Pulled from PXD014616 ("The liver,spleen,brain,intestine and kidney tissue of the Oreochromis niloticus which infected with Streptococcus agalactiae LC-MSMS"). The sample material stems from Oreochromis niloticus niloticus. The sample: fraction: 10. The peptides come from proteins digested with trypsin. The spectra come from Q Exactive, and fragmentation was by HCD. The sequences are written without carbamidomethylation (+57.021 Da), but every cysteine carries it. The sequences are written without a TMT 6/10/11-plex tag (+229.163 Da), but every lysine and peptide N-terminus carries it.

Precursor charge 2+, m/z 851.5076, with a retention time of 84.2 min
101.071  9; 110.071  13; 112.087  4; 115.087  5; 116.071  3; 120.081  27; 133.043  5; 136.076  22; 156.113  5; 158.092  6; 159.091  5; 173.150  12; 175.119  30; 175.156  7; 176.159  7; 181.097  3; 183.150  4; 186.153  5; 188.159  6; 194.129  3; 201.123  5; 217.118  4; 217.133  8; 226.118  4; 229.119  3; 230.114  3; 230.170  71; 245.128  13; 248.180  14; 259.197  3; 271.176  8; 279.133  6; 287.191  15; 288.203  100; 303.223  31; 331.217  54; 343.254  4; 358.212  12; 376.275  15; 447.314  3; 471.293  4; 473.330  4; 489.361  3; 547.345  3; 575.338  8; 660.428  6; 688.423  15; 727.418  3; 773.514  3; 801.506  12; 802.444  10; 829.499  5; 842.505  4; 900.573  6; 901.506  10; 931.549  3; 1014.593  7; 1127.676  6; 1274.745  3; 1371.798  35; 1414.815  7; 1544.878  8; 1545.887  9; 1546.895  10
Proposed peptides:
* TPFLLVGTQIDLR | 99%
Modified residues: only the fixed ones; Elemental formula: C76[13C]4H133N18[15N]O21; Error: -1.3 ppm; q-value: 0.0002; Protein's organism: Oreochromis niloticus; Neutral mass: 1701.001 Da; Order taken from the database: G7-D11
Peak identities: 101.071 imm. Q | 112.087 imm. R-17 | 120.081 imm. F | 158.092 y1-17 | 175.119 y1 | 201.123 internal ID-28 | 217.133 internal PF-28 | 229.119 internal ID | 230.114 internal TQ | 230.170 intact tag | 245.128 internal PF | 271.176 y2-17 | 288.203 y2 | 303.223 a1 | 331.217 b1 | 358.212 internal PFL | 471.293 internal PFLL | 547.345 a3 | 575.338 b3 | 660.428 a4 | 688.423 b4 | 773.514 a5 | 801.506 b5 | 802.444 y7 | 842.505 p-18(2+) | 900.573 b6 | 901.506 y8 | 1014.593 y9 | 1127.676 y10 | 1274.745 y11 | 1371.798 y12 | 1414.815 b11